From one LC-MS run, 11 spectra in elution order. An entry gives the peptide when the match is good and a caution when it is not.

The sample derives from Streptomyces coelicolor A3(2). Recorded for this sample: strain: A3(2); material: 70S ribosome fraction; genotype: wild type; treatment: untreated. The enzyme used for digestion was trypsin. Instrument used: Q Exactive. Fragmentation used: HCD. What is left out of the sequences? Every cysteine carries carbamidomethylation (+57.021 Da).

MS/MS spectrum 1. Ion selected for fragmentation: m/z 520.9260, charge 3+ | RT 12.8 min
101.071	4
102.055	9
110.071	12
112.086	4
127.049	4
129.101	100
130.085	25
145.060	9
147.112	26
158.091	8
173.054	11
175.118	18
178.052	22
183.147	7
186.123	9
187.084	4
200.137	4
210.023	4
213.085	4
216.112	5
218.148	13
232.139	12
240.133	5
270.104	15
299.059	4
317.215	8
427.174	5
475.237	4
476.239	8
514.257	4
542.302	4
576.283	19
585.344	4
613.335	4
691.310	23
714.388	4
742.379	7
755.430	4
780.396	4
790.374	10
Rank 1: no reliable match

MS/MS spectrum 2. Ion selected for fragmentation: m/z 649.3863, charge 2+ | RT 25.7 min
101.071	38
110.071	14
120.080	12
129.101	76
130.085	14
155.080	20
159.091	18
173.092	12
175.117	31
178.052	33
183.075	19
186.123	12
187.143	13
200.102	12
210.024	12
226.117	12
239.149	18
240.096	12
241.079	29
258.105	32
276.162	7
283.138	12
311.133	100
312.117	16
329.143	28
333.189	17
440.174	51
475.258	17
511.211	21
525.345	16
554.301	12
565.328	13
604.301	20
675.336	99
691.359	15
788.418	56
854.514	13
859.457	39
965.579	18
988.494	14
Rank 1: not identified

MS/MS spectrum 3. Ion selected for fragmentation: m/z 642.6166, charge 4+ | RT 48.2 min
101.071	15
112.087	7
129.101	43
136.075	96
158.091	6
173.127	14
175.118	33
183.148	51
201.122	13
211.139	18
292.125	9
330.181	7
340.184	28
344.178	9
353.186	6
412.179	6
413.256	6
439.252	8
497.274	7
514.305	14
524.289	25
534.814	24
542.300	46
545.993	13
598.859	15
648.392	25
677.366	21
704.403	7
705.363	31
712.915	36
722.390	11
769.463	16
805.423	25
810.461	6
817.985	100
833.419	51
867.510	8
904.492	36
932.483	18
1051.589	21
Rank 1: RVGGATYQVPIEVKPGRANTLALR at M+1
Conf.: 90%
Formula: C113H192N36O32
Explained intensity: 79%
Annotated peaks: 101.071 (imm Q) | 112.087 (imm R-NH3) | 136.075 (imm Y) | 158.091 (y1-NH3+) | 175.118 (y1+) | 292.125 (YQ internal) | 340.184 (PIE internal) | 344.178 (b7-H2O++) | 353.186 (b7++) | 439.252 (VPIE internal) | 514.305 (a6+) | 524.289 (b6-H2O+) | 534.814 (y10++) | 542.300 (b6+) | 598.859 (y11++) | 648.392 (y12++) | 677.366 (a7+) | 704.403 (y13-NH3++) | 705.363 (b7+) | 712.915 (y13++) | 769.463 (y14++) | 805.423 (a8+) | 817.985 (y15++) | 833.419 (b8+) | 867.510 (y16++) | 904.492 (a9+) | 932.483 (b9+) | 1051.589 (y10-NH3+)

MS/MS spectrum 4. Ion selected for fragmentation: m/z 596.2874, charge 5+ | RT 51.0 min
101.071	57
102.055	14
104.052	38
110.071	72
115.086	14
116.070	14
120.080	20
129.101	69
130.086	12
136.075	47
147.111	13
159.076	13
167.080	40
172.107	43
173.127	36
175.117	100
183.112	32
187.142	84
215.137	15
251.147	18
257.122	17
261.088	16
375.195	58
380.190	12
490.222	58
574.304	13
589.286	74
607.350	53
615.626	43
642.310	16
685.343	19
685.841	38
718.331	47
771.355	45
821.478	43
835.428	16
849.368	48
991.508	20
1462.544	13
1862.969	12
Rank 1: DGRAIEEIGKYHPTYNPSVMEVDAER at M+1
Conf.: 90%
Formula: C128H198N36O44S
Explained intensity: 52%
Annotated peaks: 102.055 (imm E) | 104.052 (imm M) | 110.071 (imm H) | 136.075 (imm Y) | 175.117 (y1+) | 261.088 (ME internal) | 375.195 (y3+) | 490.222 (y4+) | 589.286 (y5+) | 615.626 (b16+++) | 642.310 (b6+) | 685.343 (b12++) | 685.841 (b12++ iso1) | 718.331 (y6+) | 771.355 (b7+) | 849.368 (y7+)

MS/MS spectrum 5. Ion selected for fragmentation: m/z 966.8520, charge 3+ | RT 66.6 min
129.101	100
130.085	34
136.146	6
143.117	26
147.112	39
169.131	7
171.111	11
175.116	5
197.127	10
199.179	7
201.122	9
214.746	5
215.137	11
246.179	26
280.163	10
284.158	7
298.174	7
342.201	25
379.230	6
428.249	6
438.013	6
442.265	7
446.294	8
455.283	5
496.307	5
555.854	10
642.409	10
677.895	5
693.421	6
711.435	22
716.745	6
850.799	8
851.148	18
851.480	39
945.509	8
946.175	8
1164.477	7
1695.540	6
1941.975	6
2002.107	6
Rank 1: GILGEKLGM[+15.9949]TQVWDENNRVVPVTVVK at M+1
Conf.: 70%
Other contenders: GILGEKLGMTQVW[+15.9949]DENNRVVPVTVVK at M+1 (confidence 15%)
The doubt is over which residue is modified.
Annotated peaks (first sequence): 129.101 (y1-H2O+) | 130.085 (y1-NH3+) | 143.117 (a2+) | 147.112 (y1+) | 171.111 (b2+) | 215.137 (y4-NH3++) | 246.179 (y2+) | 280.163 (PVT-H2O internal) | 298.174 (PVT internal) | 428.249 (LGEK internal) | 446.294 (y4+) | 496.307 (PVTVV internal) | 555.854 (y10++) | 642.409 (y6+) | 693.421 (b7-H2O+) | 711.435 (b7+)

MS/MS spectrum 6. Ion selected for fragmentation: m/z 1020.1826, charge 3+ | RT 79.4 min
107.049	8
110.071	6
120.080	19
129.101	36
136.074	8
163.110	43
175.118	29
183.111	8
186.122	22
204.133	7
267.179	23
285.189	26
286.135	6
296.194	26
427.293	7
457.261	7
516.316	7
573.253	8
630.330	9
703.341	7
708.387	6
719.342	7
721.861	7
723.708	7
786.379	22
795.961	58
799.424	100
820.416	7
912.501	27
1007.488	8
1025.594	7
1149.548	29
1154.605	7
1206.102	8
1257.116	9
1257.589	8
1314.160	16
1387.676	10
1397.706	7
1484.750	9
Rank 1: GKVFN[+0.9840]TLGEVLNVDEQYTGERWPIHR
Conf.: 45%
Other contenders: GKVFNTLGEVLNVDEQYTGERWPIHR at M+1 (confidence 40%); GKVFNTLGEVLN[+0.9840]VDEQYTGERWPIHR (confidence 5%)
A deamidated peptide is hard to tell from a heavier isotope of the unmodified one.
Annotated peaks (first sequence): 110.071 (imm H) | 120.080 (imm F) | 136.074 (imm Y) | 175.118 (y1+) | 186.122 (b2+) | 267.179 (b3-H2O+) | 285.189 (b3+) | 286.135 (GEV internal) | 630.330 (b6-H2O+) | 708.387 (y5+) | 721.861 (y11++) | 786.379 (y12++) | 1149.548 (y19++) | 1206.102 (y20++) | 1314.160 (y22++) | 1387.676 (y23++)

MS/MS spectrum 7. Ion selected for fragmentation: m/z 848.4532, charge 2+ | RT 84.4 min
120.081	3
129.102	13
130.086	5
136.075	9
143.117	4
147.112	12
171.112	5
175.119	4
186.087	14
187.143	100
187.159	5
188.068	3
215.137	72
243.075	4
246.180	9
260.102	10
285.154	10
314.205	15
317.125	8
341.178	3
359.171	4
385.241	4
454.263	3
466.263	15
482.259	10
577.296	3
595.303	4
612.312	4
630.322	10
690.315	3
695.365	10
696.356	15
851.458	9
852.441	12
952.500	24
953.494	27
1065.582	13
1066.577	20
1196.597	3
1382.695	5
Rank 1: TLVANMITGVTQ[+0.9840]GYVK
Conf.: 85%
Formula: C75H126N18O24S
Explained intensity: 80%
Annotated peaks: 129.102 (y1-H2O+) | 130.086 (y1-NH3+) | 136.075 (imm Y) | 143.117 (VA-CO internal) | 147.112 (y1+) | 171.112 (VA internal) | 186.087 (AN internal) | 187.143 (a2+) | 215.137 (b2+) | 246.180 (y2+) | 285.154 (VAN internal) | 314.205 (b3+) | 317.125 (ANM internal) | 359.171 (NMI internal) | 385.241 (b4+) | 466.263 (y4+) | 482.259 (b5-NH3+) | 595.303 (y5+) | 612.312 (b6-H2O+) | 630.322 (b6+) | 696.356 (y6+) | 852.441 (y8+) | 953.494 (y9+) | 1066.577 (y10+) | 1382.695 (y13+)

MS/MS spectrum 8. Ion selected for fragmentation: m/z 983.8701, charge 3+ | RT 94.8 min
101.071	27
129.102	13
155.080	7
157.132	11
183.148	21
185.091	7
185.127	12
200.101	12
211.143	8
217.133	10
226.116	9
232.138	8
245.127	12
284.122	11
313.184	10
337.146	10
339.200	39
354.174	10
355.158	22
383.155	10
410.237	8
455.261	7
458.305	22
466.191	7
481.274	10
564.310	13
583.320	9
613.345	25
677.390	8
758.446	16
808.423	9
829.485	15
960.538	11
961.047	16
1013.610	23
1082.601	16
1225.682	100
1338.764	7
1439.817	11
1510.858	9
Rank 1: LAQNGVTTPFPIQAATIPDALAGKDILGR at M+1
Conf.: 60%
Other contenders: LAQN[+0.9840]GVTTPFPIQAATIPDALAGKDILGR (confidence 30%)
Annotated peaks (first sequence): 101.071 (imm Q) | 157.132 (a2+) | 183.148 (PI-CO internal) | 185.127 (b2+) | 200.101 (AQ internal) | 211.143 (PI internal) | 217.133 (PF-CO internal) | 232.138 (y2+) | 245.127 (PF internal) | 284.122 (PDA internal) | 313.184 (b3+) | 339.200 (PIQ internal) | 410.237 (PIQA internal) | 455.261 (PFPI internal) | 458.305 (y4+) | 481.274 (PIQAA internal) | 583.320 (b6+) | 613.345 (y12++) | 758.446 (y7+) | 829.485 (y8+) | 960.538 (y19++) | 961.047 (y19++ iso1) | 1013.610 (y10+) | 1082.601 (y21++) | 1225.682 (y12+) | 1338.764 (y13+) | 1439.817 (y14+) | 1510.858 (y15+)

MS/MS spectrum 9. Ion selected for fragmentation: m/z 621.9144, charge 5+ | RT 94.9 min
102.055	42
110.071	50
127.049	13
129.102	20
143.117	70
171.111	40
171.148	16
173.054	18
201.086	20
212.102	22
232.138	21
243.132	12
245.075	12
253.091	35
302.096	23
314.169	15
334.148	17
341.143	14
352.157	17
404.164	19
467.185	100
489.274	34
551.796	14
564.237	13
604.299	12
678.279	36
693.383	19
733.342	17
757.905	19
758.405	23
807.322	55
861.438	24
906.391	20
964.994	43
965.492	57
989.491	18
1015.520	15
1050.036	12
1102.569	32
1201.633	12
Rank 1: HDVDPNEVVAVGDEIEALVLQKEDKEGR at M+2
Conf.: 99%
Formula: C132H215N37O49
Explained intensity: 95%
Annotated peaks: 102.055 (imm E) | 110.071 (imm H) | 127.049 (b2++) | 143.117 (VA-CO internal) | 171.111 (VA internal) | 173.054 (GD internal) | 201.086 (EA internal) | 212.102 (PN internal) | 232.138 (y2+) | 243.132 (EI internal) | 245.075 (DE internal) | 253.091 (b2+) | 302.096 (GDE internal) | 314.169 (IEA internal) | 334.148 (b3-H2O+) | 341.143 (PNE internal) | 352.157 (b3+) | 404.164 (b7++) | 467.185 (b4+) | 489.274 (y4+) | 551.796 (y9++) | 564.237 (b5+) | 604.299 (y5+) | 678.279 (b6+) | 693.383 (y12++) | 733.342 (y6+) | 757.905 (y13++) | 758.405 (y13++ iso1) | 807.322 (b7+) | 861.438 (y7+) | 906.391 (b8+) | 964.994 (y17++) | 965.492 (y17++ iso1) | 989.491 (y8+) | 1050.036 (y19++) | 1102.569 (y9+) | 1201.633 (y10+)

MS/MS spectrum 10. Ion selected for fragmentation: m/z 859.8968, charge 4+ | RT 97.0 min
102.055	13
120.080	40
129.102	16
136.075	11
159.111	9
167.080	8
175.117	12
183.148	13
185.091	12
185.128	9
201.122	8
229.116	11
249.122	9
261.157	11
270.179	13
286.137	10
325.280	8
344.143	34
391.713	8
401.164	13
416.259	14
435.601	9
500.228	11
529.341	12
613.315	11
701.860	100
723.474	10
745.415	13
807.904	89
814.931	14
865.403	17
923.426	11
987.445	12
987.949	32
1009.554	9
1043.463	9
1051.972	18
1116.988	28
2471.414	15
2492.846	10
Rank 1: IDDLGVLFEMAEEEDDPDTRAEAESELAAVR at M+1
Conf.: 90%
Formula: C144H227N37O58S
Explained intensity: 70%
Annotated peaks: 102.055 (imm E) | 120.080 (imm F) | 175.117 (y1+) | 185.128 (LA internal) | 201.122 (a2+) | 229.116 (b2+) | 261.157 (LF internal) | 270.179 (LGV internal) | 286.137 (DLG internal) | 344.143 (b3+) | 401.164 (DDLG internal) | 416.259 (y4+) | 529.341 (y5+) | 613.315 (b6+) | 701.860 (y13++) | 745.415 (y7+) | 807.904 (y15++) | 865.403 (y16++) | 987.445 (y18++) | 987.949 (y18++ iso1) | 1043.463 (y19-NH3++) | 1051.972 (y19++)

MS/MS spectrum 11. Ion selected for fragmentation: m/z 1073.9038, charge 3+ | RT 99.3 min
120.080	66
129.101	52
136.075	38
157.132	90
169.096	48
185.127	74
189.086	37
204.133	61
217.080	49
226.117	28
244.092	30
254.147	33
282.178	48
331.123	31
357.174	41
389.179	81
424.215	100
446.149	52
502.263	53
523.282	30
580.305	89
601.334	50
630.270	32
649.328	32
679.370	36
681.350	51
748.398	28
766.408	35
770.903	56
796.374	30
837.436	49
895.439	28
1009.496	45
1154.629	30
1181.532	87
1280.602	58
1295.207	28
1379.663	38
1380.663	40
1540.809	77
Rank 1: ALSENDPAILDQ[+0.9840]LLALPQAHLVVDGYNVTK at M+1
Conf.: 40%
Other contenders: ALSENDPAILDQLLALPQAHLVVDGYNVTK at M+2 (confidence 20%)
A deamidated peptide is hard to tell from a heavier isotope of the unmodified one.
Annotated peaks (first sequence): 129.101 (y1-H2O+) | 136.075 (imm Y) | 157.132 (a2+) | 185.127 (b2+) | 254.147 (b3-H2O+) | 282.178 (PAI internal) | 331.123 (SEN internal) | 446.149 (SEND internal) | 630.270 (b6+) | 681.350 (y6+) | 770.903 (y14++) | 796.374 (y7+) | 895.439 (y8+) | 1154.629 (y21++) | 1295.207 (y24++) | 1540.809 (y14+)